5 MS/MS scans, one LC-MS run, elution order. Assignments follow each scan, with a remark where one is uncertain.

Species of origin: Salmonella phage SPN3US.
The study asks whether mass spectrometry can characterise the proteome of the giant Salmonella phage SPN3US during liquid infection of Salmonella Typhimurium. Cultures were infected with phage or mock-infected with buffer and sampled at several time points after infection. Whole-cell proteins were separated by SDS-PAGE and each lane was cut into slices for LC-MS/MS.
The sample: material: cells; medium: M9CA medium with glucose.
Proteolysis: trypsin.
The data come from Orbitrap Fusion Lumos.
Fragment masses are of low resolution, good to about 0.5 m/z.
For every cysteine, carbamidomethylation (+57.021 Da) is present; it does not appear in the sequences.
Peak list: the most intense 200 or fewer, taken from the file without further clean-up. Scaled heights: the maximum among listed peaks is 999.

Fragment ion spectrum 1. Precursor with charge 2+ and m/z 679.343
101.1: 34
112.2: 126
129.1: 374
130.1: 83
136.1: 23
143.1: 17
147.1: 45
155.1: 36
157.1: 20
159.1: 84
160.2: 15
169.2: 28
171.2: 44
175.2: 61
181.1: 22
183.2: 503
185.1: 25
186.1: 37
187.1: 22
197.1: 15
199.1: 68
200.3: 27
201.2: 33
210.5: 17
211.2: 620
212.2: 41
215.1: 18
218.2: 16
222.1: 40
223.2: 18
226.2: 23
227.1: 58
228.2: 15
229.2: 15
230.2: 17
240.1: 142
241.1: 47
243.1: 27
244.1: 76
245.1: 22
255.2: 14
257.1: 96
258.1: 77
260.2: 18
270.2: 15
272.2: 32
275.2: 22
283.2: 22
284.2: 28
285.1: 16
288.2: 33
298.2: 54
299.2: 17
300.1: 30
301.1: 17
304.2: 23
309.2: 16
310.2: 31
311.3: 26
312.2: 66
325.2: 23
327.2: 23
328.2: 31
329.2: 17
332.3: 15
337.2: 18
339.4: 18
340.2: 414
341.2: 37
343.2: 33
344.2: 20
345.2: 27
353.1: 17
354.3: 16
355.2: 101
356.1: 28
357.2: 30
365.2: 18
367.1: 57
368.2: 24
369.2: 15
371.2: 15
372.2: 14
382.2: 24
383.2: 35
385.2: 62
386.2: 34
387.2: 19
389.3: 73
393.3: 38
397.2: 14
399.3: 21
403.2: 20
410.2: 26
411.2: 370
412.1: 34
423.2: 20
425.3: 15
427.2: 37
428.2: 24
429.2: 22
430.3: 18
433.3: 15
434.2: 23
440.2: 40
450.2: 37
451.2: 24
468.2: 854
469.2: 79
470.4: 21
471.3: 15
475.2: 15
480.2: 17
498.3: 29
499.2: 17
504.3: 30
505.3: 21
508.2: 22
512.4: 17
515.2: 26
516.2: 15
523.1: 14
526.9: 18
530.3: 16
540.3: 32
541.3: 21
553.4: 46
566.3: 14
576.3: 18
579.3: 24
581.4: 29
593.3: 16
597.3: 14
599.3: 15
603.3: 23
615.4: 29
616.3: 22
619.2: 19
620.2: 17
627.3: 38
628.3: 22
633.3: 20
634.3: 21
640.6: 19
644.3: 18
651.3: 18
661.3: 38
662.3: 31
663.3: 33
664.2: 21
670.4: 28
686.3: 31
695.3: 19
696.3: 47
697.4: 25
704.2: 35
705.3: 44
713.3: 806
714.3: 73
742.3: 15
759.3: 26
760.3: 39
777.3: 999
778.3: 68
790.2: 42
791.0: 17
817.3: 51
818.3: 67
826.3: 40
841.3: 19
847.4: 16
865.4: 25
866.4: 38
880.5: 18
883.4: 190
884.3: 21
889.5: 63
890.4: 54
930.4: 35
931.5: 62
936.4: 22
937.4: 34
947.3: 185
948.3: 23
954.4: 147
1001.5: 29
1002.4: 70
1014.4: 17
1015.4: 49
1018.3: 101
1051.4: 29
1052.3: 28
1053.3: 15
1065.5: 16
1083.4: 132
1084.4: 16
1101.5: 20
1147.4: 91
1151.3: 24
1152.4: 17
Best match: (+26)-LAEAGIPTQM(ox)ER, 90%
Peak assignments: 777.3 y6, 468.2 b5, 211.2 b2, 183.2 a2, 340.2 b3, 411.2 b4, 947.3 y8, 112.2 a1, 1018.3 y9, 1147.4 y10, 469.2 b5 iso1, 778.3 y6 iso1, 312.2 a3, 175.2 y1, 440.2 a5, 450.2 b5-H2O, 383.2 a4, 412.1 b4 iso1, 581.4 b6, 759.3 y6-H2O, 579.3 y4, 948.3 y8 iso1, 304.2 y2

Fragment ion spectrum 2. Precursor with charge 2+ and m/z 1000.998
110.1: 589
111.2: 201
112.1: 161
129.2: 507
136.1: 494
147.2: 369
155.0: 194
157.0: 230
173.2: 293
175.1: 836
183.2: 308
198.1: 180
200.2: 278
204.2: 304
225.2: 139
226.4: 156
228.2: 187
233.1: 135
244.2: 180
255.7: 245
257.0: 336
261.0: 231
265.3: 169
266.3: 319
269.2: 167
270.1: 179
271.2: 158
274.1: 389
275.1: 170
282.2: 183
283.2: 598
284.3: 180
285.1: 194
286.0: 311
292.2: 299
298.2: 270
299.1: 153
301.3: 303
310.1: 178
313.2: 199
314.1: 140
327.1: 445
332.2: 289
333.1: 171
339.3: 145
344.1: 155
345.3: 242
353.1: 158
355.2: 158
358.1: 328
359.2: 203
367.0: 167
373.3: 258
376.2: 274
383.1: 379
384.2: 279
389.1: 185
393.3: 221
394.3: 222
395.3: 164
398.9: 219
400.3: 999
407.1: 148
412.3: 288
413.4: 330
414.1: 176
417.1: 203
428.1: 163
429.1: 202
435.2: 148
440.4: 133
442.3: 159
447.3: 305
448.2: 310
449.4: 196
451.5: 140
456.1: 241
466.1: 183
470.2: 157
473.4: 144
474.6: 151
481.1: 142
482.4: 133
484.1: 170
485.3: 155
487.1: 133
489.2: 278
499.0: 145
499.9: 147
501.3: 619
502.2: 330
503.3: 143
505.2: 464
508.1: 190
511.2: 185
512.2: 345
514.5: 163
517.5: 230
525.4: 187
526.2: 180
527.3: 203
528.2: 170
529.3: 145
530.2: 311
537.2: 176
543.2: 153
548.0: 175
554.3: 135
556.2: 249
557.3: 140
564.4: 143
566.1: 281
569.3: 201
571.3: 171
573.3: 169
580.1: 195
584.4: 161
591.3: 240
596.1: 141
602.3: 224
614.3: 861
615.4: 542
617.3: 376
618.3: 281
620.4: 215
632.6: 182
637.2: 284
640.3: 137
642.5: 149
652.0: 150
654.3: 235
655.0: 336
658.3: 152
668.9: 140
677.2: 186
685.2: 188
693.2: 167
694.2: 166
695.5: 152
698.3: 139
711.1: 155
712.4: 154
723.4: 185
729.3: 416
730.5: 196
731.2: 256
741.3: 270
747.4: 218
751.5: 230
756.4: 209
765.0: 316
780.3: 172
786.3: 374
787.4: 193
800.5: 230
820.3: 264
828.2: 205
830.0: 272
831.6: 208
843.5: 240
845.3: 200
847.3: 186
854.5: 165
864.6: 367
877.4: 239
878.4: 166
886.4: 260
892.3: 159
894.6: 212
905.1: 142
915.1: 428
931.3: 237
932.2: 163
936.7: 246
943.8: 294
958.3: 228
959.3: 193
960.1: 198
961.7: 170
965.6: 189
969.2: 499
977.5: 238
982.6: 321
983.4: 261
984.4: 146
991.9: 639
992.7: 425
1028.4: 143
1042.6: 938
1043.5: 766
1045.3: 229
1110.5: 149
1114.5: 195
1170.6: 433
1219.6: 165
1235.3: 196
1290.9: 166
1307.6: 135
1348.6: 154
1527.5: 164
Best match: GDTAQGYHQSLIDITPQR via the M+1 peak, 99%
Peak assignments: 400.3 y3, 1042.6 y9, 614.3 y5, 175.1 y1, 1043.5 y9 iso1, 991.9 prec-H2O^2, 501.3 y4, 110.1 imm(H), 136.1 imm(Y), 327.1 b4-H2O, 1170.6 y10, 729.3 y6, 274.1 b3, 512.2 b6-H2O, 530.2 b6, 456.1 b5-NH3, 958.3 b9, 285.1 y2-H2O, 155.0 b2-H2O, 693.2 b7, 1028.4 b10-NH3

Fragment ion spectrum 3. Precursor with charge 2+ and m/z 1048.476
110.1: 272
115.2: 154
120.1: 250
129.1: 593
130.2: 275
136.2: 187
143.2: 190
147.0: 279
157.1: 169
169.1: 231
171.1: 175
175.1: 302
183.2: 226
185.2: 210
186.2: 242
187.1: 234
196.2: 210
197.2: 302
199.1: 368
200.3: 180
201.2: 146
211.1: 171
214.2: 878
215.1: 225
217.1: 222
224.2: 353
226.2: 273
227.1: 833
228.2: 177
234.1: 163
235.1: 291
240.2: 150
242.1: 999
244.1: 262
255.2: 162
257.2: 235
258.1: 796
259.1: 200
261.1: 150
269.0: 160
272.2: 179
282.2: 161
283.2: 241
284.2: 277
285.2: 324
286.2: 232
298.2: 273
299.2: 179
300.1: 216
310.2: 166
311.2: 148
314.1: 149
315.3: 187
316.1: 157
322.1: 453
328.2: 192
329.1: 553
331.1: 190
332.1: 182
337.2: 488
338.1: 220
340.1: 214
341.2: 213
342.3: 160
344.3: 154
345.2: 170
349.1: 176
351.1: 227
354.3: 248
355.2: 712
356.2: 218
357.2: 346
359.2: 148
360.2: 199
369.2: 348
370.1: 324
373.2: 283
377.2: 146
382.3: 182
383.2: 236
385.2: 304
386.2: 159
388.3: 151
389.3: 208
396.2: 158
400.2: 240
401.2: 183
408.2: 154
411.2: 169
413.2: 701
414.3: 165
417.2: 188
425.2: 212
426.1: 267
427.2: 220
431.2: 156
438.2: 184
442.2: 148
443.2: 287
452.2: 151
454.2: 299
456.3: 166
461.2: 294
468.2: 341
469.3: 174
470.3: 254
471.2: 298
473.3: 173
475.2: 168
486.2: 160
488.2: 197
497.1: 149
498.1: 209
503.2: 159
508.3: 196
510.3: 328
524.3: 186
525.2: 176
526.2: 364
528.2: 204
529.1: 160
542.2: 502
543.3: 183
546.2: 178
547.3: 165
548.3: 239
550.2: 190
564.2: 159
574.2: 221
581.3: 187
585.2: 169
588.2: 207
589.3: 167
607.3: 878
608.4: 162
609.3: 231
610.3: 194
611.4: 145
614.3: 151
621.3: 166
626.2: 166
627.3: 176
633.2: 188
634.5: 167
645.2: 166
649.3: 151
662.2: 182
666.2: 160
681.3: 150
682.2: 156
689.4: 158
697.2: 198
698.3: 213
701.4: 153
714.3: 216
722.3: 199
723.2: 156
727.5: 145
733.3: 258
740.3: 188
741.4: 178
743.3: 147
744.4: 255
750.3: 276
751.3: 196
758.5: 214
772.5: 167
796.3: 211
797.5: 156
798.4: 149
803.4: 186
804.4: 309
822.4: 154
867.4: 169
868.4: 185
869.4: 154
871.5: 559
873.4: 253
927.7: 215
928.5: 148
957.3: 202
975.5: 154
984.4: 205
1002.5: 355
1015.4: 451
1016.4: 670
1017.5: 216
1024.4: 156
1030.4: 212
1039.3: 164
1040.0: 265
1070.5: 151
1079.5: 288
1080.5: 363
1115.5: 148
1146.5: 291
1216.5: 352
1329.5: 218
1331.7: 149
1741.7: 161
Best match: AADVNAMLDDPDAVFIDM(ox)R via the M+1 peak, 75%
Peak assignments: 258.1 b3, 1016.4 b10, 329.1 a4, 542.2 b6, 322.1 y2, 357.2 b4, 175.1 y1, 454.2 b5-NH3, 471.2 b5, 1079.5 y9, 443.2 a5, 120.1 imm(F), 1017.5 b10 iso1, 796.3 y6, 697.2 y5, 550.2 y4, 143.2 b2, 524.3 b6-H2O, 543.3 b6 iso1, 157.1 y1-H2O, 867.4 y7

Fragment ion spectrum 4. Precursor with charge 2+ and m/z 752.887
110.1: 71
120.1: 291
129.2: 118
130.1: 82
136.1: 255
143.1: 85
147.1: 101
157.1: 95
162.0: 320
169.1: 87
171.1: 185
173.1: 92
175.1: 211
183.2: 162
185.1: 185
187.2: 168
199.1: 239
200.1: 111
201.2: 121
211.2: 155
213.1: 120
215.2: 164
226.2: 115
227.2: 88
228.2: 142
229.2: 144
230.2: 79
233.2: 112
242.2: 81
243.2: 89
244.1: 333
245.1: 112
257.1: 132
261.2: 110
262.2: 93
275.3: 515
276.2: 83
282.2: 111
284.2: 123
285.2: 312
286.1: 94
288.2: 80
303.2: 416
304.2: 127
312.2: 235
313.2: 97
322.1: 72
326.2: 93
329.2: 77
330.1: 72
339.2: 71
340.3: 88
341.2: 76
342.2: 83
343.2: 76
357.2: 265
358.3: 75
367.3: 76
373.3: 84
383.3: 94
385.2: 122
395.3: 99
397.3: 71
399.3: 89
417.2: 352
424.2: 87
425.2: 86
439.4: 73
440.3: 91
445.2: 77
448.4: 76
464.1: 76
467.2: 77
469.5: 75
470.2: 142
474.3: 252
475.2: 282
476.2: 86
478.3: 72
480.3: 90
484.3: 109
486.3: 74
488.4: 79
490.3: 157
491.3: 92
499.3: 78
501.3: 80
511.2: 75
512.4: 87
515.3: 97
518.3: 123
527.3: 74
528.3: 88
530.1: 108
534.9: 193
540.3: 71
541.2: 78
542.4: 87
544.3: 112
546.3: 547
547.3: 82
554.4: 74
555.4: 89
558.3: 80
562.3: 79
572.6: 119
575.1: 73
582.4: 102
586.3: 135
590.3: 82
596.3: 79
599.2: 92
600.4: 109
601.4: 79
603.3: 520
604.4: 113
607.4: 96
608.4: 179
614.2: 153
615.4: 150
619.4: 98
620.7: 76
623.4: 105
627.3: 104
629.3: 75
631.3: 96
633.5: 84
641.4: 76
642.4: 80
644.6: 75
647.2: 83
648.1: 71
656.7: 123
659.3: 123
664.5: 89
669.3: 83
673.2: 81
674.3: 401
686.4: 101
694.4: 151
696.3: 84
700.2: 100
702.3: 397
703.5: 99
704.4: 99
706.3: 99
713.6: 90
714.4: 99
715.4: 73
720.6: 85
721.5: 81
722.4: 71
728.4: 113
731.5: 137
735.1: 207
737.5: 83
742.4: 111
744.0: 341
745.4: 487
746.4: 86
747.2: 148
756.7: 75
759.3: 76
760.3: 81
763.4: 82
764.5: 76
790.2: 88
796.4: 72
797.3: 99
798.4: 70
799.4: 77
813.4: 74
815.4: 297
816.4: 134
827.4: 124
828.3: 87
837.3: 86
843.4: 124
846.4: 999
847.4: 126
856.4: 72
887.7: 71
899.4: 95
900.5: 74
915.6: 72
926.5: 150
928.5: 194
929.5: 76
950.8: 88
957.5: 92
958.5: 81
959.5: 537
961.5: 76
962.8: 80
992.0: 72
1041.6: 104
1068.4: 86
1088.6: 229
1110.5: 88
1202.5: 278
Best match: (ac)-FLNELTAAEGLER, 85%
Peak assignments: 846.4 y8, 546.3 b4, 959.5 y9, 603.3 y5, 275.3 a2, 745.4 y7, 303.2 b2, 674.3 y6, 417.2 b3 or y3, 744.0 prec-H2O^2, 162.0 a1, 285.2 b2-H2O, 120.1 imm(F), 1202.5 y11, 474.3 y4, 1088.6 y10, 175.1 y1, 586.3 y5-NH3, 304.2 y2, 847.4 y8 iso1, 518.3 a4, 659.3 b5, 604.4 y5 iso1, 742.4 b6-H2O, 631.3 a5, 157.1 y1-H2O, 399.3 y3-H2O or b3-H2O, 528.3 b4-H2O, 746.4 y7 iso1, 547.3 b4 iso1, 642.4 b5-NH3, 641.4 b5-H2O, 813.4 b7-H2O

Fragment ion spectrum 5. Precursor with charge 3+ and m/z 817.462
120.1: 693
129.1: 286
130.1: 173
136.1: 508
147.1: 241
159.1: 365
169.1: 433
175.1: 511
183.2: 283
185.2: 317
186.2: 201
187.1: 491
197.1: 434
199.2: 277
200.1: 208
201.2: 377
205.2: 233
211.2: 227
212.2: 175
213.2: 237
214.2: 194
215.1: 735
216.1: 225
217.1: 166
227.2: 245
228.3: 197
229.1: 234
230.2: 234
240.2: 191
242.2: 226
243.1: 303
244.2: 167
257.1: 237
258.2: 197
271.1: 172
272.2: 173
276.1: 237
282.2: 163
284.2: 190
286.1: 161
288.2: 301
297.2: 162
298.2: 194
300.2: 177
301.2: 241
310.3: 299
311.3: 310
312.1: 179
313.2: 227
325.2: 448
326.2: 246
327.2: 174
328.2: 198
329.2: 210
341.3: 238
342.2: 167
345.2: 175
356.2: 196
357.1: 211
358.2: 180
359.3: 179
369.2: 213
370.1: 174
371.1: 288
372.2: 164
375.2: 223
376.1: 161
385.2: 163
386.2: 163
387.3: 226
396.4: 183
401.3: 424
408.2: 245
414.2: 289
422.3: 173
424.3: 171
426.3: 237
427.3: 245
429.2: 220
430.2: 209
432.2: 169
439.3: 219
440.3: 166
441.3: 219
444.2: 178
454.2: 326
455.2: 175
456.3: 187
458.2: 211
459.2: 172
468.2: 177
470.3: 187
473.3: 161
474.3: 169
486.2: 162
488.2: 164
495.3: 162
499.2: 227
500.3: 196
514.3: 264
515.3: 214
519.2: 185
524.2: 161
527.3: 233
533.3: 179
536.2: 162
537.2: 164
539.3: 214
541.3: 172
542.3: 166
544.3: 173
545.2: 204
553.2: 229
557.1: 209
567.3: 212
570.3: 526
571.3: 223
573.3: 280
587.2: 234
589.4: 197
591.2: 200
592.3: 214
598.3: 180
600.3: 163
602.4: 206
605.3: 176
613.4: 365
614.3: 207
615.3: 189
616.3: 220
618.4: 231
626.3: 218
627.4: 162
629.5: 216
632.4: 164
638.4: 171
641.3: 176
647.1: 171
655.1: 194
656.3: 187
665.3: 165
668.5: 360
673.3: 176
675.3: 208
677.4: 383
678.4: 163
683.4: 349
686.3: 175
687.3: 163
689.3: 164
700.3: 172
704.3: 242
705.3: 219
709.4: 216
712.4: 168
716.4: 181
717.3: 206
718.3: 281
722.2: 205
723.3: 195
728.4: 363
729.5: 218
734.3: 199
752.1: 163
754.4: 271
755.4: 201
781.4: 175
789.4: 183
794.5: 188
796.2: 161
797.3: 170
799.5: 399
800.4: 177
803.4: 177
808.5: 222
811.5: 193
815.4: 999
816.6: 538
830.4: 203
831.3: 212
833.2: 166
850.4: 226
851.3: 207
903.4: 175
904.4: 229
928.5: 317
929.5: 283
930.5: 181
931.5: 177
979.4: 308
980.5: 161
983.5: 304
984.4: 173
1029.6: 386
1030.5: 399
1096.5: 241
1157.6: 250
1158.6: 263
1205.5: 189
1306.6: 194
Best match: LEQQALAGGDLPVQTLSDVILLR via the M+1 peak, 99%
Peak assignments: 815.4 y7, 215.1 a2, 816.6 y7 iso1, 570.3 b5, 175.1 y1, 401.3 y3, 1029.6 y9, 677.4 y12^2, 201.2 y3^2, 613.4 y5, 728.4 y6, 683.4 b6, 928.5 y8, 983.5 b10, 243.1 b2, 288.2 y2, 371.1 b3, 754.4 b7, 514.3 y4, 1157.6 y10, 1096.5 b11, 553.2 b5-NH3, 499.2 b4, 850.4 b9-H2O, 571.3 b5 iso1, 729.5 y6 iso1, 984.4 b10 iso1, 665.3 b6-H2O